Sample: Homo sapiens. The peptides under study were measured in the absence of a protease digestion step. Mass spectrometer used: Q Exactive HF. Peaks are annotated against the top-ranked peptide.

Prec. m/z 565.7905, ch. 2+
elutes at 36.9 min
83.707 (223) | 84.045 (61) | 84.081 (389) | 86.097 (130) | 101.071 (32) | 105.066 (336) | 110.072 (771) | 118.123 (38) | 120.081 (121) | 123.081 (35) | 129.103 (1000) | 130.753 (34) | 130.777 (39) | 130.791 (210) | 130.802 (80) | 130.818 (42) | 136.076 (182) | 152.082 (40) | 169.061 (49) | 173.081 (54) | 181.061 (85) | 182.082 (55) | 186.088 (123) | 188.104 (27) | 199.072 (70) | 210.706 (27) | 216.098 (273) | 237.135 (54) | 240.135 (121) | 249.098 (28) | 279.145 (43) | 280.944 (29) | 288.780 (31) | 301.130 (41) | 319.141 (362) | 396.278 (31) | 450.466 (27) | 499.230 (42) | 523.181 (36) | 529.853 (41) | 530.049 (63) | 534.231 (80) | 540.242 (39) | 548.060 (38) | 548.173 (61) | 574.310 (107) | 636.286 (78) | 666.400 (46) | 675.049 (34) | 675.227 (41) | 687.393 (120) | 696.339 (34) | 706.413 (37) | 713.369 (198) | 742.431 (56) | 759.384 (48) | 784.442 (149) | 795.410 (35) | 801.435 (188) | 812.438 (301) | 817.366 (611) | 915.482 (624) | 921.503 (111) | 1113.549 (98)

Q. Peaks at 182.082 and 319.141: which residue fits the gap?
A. The separation is 137.059, consistent with histidine (H) at residue mass 137.059.

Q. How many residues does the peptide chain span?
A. Residues: 9.

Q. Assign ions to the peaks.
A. imm. Q-NH3 at 84.045, imm. L/I at 86.097, imm. Q at 101.071, imm. H at 110.072, imm. Y at 136.076, y1 at 182.082, a2 at 188.104, b2-NH3 at 199.072, b2 at 216.098, int VH at 237.135, y4-NH3^2 at 279.145, y2-H2O at 301.130, y2 at 319.141, b5-NH3 at 540.242, y4 at 574.310, y5 at 687.393, b6-NH3 at 696.339, b6 at 713.369, a7 at 784.442, b7-NH3 at 795.410, y6 at 801.435, b7 at 812.438, y7 at 915.482

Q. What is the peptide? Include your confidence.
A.
1. SQNNLRVHY (99%)